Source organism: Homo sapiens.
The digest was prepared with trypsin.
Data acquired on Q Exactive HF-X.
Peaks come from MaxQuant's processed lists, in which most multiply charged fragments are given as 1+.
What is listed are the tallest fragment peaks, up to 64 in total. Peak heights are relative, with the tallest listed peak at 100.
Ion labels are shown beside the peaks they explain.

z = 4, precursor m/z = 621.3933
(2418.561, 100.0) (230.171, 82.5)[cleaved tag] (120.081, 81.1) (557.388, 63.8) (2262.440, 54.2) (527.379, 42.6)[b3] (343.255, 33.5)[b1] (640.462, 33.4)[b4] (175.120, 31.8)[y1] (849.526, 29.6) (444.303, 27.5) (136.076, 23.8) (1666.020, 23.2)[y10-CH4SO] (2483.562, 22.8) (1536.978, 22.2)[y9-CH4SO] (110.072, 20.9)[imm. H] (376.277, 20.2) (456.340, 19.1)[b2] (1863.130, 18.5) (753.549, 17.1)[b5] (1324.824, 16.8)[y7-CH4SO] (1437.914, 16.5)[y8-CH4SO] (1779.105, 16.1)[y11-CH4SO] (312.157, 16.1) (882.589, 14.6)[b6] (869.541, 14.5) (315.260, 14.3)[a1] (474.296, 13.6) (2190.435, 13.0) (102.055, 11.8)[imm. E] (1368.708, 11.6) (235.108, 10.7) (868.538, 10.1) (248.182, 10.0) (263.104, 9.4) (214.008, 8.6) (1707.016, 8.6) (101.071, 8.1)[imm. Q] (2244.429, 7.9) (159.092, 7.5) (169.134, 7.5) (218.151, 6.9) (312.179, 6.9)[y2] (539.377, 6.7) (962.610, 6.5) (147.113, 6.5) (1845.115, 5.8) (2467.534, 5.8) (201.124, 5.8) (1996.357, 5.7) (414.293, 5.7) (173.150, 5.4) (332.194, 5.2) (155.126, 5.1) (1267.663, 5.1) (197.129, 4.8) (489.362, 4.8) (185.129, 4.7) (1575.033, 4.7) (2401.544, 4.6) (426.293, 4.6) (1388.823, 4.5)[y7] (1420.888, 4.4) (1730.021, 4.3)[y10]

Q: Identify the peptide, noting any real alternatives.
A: [TMT6plex]-LIALLEVLSQK[TMT6plex]K[TMT6plex]M[Oxidation]HR (0.99)

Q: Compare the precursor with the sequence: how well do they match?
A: Against the calculated m/z of 621.3932, the error is +0.1 ppm.

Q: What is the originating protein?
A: Filamin-A (FLNA, P21333), residues 77 to 91.

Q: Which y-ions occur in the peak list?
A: y1, y2, y7 and y10.